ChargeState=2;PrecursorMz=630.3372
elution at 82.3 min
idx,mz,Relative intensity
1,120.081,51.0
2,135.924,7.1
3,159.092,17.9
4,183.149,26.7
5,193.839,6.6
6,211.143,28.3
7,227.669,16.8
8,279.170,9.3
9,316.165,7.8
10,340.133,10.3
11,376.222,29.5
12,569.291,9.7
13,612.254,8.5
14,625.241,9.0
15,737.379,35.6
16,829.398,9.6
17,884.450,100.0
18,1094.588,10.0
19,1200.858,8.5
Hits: {"KPDDLPAFPLF": 0.99}
PTMs: none
Theoretical neutral mass: 1258.6598 Da
Bond coverage: 5 of 10
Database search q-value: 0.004
Taxon: Homo sapiens
Precursor neutral mass: 1258.660 Da
Peptide ends: one end was not made by the enzyme
Explained peaks:
* 120.08 = immonium F
* 183.15 = LP-CO internal
* 211.14 = LP internal
* 279.17 = y2+
* 316.17 = PAF internal
* 376.22 = y3+
* 569.29 = b5+
* 737.38 = b7+
* 884.45 = b8+
* 1094.59 = b10+

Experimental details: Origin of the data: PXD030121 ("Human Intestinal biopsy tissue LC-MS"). This one is from Homo sapiens. Conditions of this sample: material: colon biopsy tissue; clinical group: severe ulcerative colitis; treatment: none (no infliximab history). Proteolytic enzyme: trypsin. Precursors were fragmented using HCD; instrument: Orbitrap Exploris 480.